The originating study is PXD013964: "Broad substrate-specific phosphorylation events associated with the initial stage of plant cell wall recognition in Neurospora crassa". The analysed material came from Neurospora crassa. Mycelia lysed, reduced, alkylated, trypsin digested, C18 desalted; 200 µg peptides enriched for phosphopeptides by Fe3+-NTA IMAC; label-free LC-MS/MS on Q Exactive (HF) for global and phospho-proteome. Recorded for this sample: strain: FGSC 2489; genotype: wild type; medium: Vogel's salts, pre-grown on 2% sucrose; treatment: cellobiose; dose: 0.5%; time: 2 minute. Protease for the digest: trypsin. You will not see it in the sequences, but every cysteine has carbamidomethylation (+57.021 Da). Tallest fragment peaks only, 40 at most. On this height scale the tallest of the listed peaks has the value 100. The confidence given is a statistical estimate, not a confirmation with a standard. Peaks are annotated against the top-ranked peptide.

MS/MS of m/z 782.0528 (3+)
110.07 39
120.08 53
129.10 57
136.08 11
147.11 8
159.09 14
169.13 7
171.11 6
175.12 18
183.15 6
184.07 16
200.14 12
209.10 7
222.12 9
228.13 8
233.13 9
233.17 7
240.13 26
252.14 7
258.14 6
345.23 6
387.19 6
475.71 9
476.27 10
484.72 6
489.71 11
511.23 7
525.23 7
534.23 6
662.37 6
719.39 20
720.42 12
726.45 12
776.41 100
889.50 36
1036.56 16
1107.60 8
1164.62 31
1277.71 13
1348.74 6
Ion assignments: 110.07 (immonium H); 120.08 (immonium F); 159.09 (immonium W); 171.11 (internal-IG); 175.12 (y1); 209.10 (internal-HA); 228.13 (internal-LGG); 240.13 (b2-18); 258.14 (b2); 345.23 (y3); 387.19 (b3); 476.27 (y4); 489.71 (b8-18^2); 525.23 (b9-18^2); 534.23 (b9^2); 662.37 (y6); 719.39 (y7); 776.41 (y8); 889.50 (y9); 1036.56 (y10); 1107.60 (y11); 1164.62 (y12); 1277.71 (y13); 1348.74 (y14)
Matches:
1. EKEDGWNHAIGAFLGGSVMGLR, 0.99
PTMs: none | Precursor mass error: -2.7 ppm | Backbone bonds with an ion: 14 of 21 | Protein's organism: Neurospora crassa | Order taken from the database: E1-K2, D4-H8, S17-V18, G20-L21